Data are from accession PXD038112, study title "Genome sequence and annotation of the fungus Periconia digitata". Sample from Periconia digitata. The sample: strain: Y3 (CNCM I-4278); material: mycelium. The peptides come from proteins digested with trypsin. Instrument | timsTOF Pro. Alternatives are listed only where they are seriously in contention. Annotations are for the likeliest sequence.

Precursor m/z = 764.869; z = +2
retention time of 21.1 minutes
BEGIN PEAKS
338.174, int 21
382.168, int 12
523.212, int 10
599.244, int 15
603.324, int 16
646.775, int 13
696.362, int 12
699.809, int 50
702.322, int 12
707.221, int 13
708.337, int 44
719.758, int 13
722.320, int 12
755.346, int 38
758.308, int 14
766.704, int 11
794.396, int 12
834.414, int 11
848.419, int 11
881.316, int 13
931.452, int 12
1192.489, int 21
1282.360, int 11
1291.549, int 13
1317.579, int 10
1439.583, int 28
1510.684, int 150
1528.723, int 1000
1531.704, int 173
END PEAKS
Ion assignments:
794.396 → y6
931.452 → y7 +H
708.337 → y12++
848.419 → b8
699.809 → y12-NH3++
Best match: LPDGSQHIIDDYR - 0.90
Elemental formula: C66H101N19O23 | Calculated monoisotopic mass: 1527.7318 Da | Share of listed intensity explained: 7% | From protein: Dolichyl-diphosphooligosaccharide--protein glycosyltransferase subunit STT3 (PDIGIT_LOCUS5135, A0A9W4U9H7) | Protein positions: 517-529 | Organism: Periconia digitata | Precursor neutral mass: 1527.723 Da